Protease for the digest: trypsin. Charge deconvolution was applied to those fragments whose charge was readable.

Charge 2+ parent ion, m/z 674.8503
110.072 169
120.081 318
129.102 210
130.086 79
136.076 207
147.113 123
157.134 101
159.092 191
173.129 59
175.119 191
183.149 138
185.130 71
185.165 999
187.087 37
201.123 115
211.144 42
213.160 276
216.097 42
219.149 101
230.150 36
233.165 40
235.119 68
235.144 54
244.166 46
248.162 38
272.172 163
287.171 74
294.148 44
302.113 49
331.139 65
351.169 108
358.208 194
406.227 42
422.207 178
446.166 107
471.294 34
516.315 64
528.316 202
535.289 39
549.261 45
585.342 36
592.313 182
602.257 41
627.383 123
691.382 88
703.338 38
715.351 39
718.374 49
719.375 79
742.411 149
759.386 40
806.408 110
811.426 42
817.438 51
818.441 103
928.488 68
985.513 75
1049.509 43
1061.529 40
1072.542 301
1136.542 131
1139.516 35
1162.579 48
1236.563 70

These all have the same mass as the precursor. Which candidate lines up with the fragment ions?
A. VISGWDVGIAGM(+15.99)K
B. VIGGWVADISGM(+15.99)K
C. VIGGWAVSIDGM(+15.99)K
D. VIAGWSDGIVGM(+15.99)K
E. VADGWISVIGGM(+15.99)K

The answer is VISGWDVGIAGM(+15.99)K, option A. A count of matched b and y ions gives 11 for A, 5 for B, 5 for C, 5 for D and 3 for E.

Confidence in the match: almost certain
Fragment annotation: y(1) = 147.113, y(2) = 294.148, y(3) = 351.169, y(4) = 422.207, y(5) = 535.289, y(6) = 592.313, y(7) = 691.382, y(8) = 806.408, y(10) = 1049.509, y(11) = 1136.542, b(2) = 213.160, y(1)-H2O = 129.102, y(1)-NH3 = 130.086, y(2)-CH4SO = 230.150, y(3)-CH4SO = 287.171, y(4)-CH4SO = 358.208, y(5)-CH4SO = 471.294, y(6)-CH4SO = 528.316, y(7)-CH4SO = 627.383, y(8)-CH4SO = 742.411, y(9)-CH4SO = 928.488, y(10)-CH4SO = 985.513, y(11)-CH4SO = 1072.542, a(2) = 185.165, internal-SGW = 331.139, internal-SGWD = 446.166, Imm-W = 159.092